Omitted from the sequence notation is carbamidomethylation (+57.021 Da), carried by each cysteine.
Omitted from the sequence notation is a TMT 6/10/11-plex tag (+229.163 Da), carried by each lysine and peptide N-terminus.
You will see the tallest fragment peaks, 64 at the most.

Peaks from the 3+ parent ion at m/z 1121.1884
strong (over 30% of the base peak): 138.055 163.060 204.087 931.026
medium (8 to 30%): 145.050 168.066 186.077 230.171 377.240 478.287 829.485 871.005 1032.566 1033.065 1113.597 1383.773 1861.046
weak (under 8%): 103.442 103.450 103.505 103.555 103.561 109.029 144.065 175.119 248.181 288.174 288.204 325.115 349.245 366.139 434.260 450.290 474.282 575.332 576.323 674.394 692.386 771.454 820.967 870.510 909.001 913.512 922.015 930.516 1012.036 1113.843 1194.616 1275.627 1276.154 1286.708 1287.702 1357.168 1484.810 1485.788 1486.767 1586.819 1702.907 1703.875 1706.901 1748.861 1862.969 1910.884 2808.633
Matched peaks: 175.119: y1, 288.204: y2, 474.282: y3, 288.174: y4^2, 674.394: y5, 377.240: b1, 478.287: b2, 575.332: b3, 771.454: b5, 349.245: a1, 450.290: a2, 138.055: HexNAc fragment, 144.065: HexNAc fragment, 168.066: HexNAc-2H2O, 186.077: HexNAc-H2O, 204.087: HexNAc, 366.139: HexHexNAc, 829.485: Y0^2, 931.026: Y1^2, 1032.566: Y2^2, 1113.597: Y3^2, 1194.616: Y4^2, 1275.627: Y5^2, 1861.046: Y1, 230.171: whole tag, 1033.065: Y2^2 M+1
Best hit: FTPPVVN(+1702.58)VTWLR picked at isotope +1
Confidence: very likely
Molecular formula: C141[13C]4H231N20[15N]O68 | Calculated mass: 3359.5368 Da | Bonds covered: 9 of 11 | Residues whose order the peaks leave open: P4-V5, V6-N7

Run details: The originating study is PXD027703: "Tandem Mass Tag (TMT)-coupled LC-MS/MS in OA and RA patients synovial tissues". Species sampled: Homo sapiens. Experimental condition: run type: fraction series; material: synovial tissue; mixed groups: rheumatoid arthritis pools and osteoarthritis pools; extract: high pH reversed-phase peptide fraction. Proteins were subjected to digestion with trypsin. Acquired on Q Exactive with HCD.